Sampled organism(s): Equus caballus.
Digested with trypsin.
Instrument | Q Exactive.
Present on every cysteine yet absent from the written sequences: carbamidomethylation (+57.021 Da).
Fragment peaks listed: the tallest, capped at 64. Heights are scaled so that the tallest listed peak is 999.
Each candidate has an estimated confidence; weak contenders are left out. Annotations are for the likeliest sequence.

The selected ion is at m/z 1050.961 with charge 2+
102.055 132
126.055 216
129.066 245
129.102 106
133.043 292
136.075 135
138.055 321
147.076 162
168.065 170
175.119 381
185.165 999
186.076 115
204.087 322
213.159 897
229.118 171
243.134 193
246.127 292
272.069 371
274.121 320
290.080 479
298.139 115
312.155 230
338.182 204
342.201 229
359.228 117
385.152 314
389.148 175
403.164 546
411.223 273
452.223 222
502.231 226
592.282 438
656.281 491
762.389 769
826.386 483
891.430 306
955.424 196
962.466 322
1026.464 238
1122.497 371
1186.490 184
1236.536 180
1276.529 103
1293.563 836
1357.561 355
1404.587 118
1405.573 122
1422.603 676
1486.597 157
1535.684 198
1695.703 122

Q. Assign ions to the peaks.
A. y1 (175.119), y2 (338.182), y3 (452.223), y5 (656.281), y7 (826.386), y8 (955.424), y9 (1026.464), y10 (1186.490), y12 (1357.561), y13 (1486.597), b2 (213.159), b3 (342.201), b4 (502.231), y5-CH4SO (592.282), y7-CH4SO (762.389), y8-CH4SO (891.430), y9-CH4SO (962.466), y10-CH4SO (1122.497), y11-CH4SO (1236.536), y12-CH4SO (1293.563), y13-CH4SO (1422.603), y14-CH4SO (1535.684), a2 (185.165), ECL-H2O internal (385.152), VEC internal (389.148), ECL internal (403.164), Imm-E (102.055), Imm-C(cam) (133.043), Imm-Y (136.075)

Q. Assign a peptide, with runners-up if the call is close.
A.
#1 LVECLEGNCAEGLGM(ox)NYR: 0.99

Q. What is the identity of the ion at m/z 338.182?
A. The peak at m/z 338.182 comes from y2, that is, the last 2 residues (YR), charge 1+.

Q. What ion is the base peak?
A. m/z 185.165 corresponds to a2, i.e. the first 2 residues (LV), charge 1+, minus CO.

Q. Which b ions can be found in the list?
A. b2, b3 and b4.

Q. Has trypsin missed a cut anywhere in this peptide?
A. None were missed.